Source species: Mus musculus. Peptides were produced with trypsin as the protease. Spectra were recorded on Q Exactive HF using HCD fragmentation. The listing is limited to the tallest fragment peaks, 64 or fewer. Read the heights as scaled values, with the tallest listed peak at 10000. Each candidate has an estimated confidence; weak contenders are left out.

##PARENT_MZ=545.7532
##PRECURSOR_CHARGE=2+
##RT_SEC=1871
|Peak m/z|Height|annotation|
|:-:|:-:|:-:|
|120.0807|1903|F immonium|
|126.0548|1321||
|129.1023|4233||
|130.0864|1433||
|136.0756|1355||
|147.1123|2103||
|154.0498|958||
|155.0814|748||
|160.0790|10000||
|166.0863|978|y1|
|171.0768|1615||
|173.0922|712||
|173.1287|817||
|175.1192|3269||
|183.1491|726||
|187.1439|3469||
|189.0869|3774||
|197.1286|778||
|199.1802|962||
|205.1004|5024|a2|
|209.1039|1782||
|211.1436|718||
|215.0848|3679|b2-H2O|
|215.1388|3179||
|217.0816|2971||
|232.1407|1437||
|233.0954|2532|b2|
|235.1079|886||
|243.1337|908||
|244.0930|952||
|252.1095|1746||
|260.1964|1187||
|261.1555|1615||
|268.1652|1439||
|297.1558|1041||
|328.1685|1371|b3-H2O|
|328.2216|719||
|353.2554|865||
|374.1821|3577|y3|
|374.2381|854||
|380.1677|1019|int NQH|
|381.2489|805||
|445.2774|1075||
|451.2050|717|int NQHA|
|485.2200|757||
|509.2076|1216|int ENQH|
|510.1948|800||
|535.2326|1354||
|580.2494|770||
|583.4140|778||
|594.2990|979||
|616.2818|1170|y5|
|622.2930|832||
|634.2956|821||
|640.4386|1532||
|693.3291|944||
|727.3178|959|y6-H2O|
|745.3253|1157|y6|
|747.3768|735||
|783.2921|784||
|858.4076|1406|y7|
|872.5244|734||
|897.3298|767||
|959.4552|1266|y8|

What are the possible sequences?
MTLENQHAF (99%)

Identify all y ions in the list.
y1, y3, y5, y6, y7 and y8.

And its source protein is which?
Meprin A subunit beta (Mep1b, Q61847), residues 696 to 704.